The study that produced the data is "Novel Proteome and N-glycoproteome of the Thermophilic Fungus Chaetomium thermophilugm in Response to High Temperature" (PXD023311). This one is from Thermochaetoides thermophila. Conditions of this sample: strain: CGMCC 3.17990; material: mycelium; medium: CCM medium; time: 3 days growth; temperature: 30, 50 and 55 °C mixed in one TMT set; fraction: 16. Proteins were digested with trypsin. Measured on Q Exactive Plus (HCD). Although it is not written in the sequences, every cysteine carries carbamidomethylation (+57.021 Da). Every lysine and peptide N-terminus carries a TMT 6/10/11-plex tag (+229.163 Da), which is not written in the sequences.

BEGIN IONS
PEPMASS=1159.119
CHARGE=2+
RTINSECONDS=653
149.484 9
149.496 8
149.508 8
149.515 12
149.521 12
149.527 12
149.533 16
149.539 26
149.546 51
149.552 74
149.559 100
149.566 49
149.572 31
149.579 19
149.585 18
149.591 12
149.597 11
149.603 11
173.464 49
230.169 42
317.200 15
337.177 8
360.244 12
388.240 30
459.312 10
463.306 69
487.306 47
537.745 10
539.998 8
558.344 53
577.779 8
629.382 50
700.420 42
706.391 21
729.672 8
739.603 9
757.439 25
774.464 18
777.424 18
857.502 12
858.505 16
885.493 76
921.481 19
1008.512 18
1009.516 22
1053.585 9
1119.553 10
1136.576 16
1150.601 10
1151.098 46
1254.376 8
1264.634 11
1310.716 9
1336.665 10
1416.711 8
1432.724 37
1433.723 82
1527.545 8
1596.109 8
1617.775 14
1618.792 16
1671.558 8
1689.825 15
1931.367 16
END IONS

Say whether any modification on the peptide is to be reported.
No reportable modification.

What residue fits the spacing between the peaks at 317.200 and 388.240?
The spacing of 71.040 matches alanine (A), whose residue mass is 71.037.

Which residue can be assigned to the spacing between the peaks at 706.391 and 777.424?
The step is 71.033; alanine (A) has residue mass 71.037 and matches it.

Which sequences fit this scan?
SAVAAAGQPAQQSGSAGADSK (probable, 90%)

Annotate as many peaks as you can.
230.169	tag ion
317.200	b1
360.244	a2
388.240	b2
459.312	a3
463.306	y2
487.306	b3
558.344	b4
629.382	b5
700.420	b6
706.391	y5
757.439	b7
777.424	y6
857.502	a8
885.493	b8
921.481	y8
1008.512	y9
1009.516	y9 13C
1053.585	b10
1119.553	y10-NH3
1136.576	y10
1150.601	p-NH3 2+
1264.634	y11
1432.724	y13
1617.775	y15
1618.792	y15 13C

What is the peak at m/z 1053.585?
The peak at m/z 1053.585 is the ion b10, which here means the first 10 residues (SAVAAAGQPA), charge 1+.

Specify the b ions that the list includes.
b1, b2, b3, b4, b5, b6, b7, b8 and b10.